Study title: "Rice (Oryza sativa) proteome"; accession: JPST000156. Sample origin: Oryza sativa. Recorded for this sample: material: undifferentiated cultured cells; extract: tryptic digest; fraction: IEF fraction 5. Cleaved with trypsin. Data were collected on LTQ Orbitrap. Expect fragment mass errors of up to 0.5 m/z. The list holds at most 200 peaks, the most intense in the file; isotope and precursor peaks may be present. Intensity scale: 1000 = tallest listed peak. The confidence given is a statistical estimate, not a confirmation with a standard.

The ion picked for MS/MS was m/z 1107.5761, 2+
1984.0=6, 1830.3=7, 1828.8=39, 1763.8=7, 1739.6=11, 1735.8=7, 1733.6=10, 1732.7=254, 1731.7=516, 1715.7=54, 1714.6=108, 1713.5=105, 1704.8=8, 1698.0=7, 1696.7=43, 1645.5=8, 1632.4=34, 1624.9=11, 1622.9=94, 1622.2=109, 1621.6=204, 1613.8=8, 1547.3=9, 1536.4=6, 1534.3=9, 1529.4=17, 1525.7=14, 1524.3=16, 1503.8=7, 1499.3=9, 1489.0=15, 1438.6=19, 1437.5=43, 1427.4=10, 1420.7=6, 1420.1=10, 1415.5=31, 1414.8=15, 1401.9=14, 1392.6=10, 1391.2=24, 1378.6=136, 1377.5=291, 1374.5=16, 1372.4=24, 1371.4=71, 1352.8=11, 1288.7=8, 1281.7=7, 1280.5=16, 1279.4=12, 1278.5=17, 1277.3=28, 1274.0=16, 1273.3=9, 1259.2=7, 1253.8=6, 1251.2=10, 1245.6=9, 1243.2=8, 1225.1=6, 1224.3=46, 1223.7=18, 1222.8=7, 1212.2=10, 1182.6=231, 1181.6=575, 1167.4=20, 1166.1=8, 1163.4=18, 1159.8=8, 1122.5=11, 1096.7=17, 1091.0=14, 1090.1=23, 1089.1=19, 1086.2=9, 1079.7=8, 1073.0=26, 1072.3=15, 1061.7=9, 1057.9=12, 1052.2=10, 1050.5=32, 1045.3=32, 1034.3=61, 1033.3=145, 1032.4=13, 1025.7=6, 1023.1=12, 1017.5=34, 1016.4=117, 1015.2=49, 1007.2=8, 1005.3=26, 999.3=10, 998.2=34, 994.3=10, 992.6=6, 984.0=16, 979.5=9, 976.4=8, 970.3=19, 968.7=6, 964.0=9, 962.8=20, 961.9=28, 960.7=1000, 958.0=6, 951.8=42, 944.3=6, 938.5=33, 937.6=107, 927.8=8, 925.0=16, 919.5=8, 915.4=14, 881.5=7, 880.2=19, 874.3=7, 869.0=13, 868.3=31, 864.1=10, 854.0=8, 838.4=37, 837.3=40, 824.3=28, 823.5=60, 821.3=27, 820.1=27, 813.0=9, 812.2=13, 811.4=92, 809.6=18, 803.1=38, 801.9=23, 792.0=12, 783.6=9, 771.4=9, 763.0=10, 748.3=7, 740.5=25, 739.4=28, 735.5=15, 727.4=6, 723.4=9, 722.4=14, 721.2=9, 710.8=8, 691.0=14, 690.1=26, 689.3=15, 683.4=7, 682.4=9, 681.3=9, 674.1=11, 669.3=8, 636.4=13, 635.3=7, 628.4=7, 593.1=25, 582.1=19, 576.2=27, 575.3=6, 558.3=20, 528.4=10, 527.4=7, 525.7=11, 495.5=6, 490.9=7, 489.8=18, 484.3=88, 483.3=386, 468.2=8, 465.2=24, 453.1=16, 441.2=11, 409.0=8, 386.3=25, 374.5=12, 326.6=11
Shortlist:
1. FFPSNPFPVPFGGPGSVPPGGR, 0.99
Molecular formula: C107H148N26O26
Calculated monoisotopic mass: 2213.1058 Da
Backbone bonds with an ion: 8 of 21
Peak identities: y4 (386.3); y5-H2O (465.2); y5 (483.3); y5 M+1 (484.3); b5-NH3 (576.2); b5 (593.1); y17++ (811.4); b7-NH3 (820.1); y9 (823.5); y9 M+1 (824.3); b7 (837.3); y11 (937.6); y11 M+1 (938.5); y20++ (960.7); a9 (1005.3); b9-NH3 (1016.4); b9-NH3 M+1 (1017.5); b9 (1033.3); b9 M+1 (1034.3); y13 (1181.6); y13 M+1 (1182.6); y15 (1377.5); y15 M+1 (1378.6); y17 (1621.6); b17 (1731.7); b17 M+1 (1732.7); b18 (1828.8)